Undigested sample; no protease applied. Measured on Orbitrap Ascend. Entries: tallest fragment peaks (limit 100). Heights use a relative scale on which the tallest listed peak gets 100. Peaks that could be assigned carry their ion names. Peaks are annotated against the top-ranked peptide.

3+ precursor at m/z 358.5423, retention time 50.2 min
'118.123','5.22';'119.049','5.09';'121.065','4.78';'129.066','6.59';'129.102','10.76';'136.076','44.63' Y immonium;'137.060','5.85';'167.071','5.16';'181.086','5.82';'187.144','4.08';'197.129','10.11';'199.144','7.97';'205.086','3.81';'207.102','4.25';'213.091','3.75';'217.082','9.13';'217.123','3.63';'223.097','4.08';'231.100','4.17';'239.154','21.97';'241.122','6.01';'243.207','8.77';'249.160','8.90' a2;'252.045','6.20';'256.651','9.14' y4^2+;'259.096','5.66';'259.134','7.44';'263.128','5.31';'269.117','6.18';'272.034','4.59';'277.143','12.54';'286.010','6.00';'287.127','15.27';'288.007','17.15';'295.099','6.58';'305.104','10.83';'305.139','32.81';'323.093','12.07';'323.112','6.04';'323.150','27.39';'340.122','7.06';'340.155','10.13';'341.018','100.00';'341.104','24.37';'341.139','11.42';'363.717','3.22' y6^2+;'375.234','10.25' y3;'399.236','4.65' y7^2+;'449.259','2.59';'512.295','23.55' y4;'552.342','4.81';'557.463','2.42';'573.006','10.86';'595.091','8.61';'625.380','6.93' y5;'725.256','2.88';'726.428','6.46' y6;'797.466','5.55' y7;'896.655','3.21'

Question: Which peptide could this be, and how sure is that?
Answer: YIATIHSRL
Confidence: very strong

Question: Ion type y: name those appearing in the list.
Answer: y3, y4, y5, y6 and y7.

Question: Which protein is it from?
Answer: Nuclear pore complex protein Nup205 (NUP205, Q92621), residues 306 to 314.

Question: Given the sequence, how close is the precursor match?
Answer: The mass error is +2.0 ppm, as the calculated m/z is 358.5416.

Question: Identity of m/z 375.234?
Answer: m/z 375.234: y3, the last 3 residues (SRL), charge 1+.